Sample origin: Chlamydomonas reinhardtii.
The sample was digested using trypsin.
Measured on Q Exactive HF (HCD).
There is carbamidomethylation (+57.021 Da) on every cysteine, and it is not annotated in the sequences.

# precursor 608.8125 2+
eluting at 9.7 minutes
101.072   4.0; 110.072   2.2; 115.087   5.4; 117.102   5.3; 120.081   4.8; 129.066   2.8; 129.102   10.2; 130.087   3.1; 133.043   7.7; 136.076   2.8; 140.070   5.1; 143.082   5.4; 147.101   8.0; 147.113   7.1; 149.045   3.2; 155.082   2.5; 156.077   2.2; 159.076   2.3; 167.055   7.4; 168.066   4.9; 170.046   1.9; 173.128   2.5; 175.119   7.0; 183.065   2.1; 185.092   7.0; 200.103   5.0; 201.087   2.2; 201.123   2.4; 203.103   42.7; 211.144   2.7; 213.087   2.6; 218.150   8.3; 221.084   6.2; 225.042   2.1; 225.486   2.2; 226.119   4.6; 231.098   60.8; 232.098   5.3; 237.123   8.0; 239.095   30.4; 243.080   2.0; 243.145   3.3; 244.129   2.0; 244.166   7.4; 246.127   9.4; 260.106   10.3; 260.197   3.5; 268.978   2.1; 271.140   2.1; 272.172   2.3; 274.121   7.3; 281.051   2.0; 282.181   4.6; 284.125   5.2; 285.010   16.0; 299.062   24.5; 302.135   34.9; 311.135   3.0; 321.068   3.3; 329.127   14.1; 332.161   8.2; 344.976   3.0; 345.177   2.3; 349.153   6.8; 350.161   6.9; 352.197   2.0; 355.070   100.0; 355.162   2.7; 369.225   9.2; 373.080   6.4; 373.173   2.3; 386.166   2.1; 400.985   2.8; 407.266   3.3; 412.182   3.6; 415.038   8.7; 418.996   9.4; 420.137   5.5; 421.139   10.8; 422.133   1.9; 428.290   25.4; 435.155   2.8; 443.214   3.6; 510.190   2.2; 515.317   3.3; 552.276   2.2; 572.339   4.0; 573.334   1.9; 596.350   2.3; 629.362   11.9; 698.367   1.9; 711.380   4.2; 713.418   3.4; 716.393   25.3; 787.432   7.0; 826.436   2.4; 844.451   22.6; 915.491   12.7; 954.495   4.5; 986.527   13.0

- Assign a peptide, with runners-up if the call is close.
  1) TEAAGASGGSPLAK (0.99)

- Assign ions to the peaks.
    231.098 b2
  203.103 a2
  302.135 b3
  428.290 y4
  716.393 y8
  844.451 y10
  986.527 y12
  915.491 y11
  629.362 y7
  129.102 y1-18
  218.150 y2
  147.113 y1
  787.432 y9
  284.125 b3-18
  200.103 int AAG
  282.181 int PLA
  572.339 y6
  412.182 b5-18
  515.317 y5
  130.087 y1-17
  355.162 b4-18
  213.087 b2-18
  201.123 y2-17
  826.436 y10-18
  345.177 a4
  373.173 b4
  271.140 int AAGA